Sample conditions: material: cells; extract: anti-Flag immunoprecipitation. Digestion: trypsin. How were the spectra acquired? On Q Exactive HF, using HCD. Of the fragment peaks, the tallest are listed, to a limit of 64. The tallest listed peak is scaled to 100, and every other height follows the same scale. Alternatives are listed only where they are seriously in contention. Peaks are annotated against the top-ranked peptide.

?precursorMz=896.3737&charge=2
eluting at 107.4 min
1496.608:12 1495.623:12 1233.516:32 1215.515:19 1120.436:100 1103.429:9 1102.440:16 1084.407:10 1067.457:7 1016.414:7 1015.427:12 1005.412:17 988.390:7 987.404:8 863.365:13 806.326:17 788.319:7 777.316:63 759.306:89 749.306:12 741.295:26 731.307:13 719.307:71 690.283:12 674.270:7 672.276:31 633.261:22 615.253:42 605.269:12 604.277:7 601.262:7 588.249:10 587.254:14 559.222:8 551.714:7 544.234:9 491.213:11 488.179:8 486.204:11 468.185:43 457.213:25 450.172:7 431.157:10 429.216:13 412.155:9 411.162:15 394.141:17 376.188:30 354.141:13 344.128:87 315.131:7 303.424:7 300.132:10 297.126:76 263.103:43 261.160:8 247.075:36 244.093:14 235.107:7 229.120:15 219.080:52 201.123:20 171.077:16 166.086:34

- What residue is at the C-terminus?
  It is phenylalanine (F).

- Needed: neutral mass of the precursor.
  Mass (neutral) 1790.733 Da, computed as (m/z − 1.00728) × 2.

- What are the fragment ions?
  y1 at 166.086 | internal DI-CO at 201.123 | internal MD-CO at 219.080 | internal DI at 229.120 | internal FD-CO at 235.107 | b3 at 244.093 | internal MD at 247.075 | internal IF at 261.160 | internal FD at 263.103 | y2 at 297.126 | b4 at 315.131 | internal PMD at 344.128 | b5-H2O at 354.141 | internal DIF at 376.188 | y3-H2O at 394.141 | b6-H2O at 411.162 | y3 at 412.155 | internal SPMD at 431.157 | internal PMDI at 457.213 | b7-H2O at 468.185 | internal DIFD at 491.213 | y4 at 559.222 | internal PMDIF at 604.277 | a8 at 605.269 | b8-H2O at 615.253 | b8 at 633.261 | b9-H2O at 672.276 | b9 at 690.283 | internal PMDIFD at 719.307 | b10-H2O at 759.306 | b10 at 777.316 | b12-H2O at 987.404 | b12 at 1005.412 | y8 at 1015.427 | b13 at 1120.436 | b14-H2O at 1215.515 | b14 at 1233.516 | b16 at 1495.623

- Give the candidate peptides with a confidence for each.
  EGGAGGGFGSPMDIFDMF
Probability: 99%

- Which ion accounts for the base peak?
  You are looking at b13 at m/z 1120.436, which corresponds to the first 13 residues (EGGAGGGFGSPMD), charge 1+.

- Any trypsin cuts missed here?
  Zero missed sites.

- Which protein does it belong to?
  DnaJ homolog subfamily A member 1 (DNAJA1, P31689), residues 74 to 91.